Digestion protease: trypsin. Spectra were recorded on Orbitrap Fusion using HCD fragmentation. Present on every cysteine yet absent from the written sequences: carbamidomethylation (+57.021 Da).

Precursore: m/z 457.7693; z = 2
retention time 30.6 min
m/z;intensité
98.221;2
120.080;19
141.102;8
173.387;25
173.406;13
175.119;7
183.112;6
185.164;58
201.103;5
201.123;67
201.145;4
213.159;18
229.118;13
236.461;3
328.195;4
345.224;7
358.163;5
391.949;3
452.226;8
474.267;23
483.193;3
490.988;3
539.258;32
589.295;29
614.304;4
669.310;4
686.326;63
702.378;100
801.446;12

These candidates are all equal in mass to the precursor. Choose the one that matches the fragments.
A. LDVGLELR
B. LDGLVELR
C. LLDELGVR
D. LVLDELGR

D. The counts of b and y ions that match are 3 for A, 3 for B, 2 for C and 7 for D.

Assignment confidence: 99%
Peaks accounted for: y1 at 175.119, a2 at 185.164, int LD-CO at 201.123, b2 at 213.159, int LD at 229.118, y3-NH3 at 328.195, y3 at 345.224, int LDE at 358.163, y4 at 474.267, y5 at 589.295, y6 at 702.378, y7 at 801.446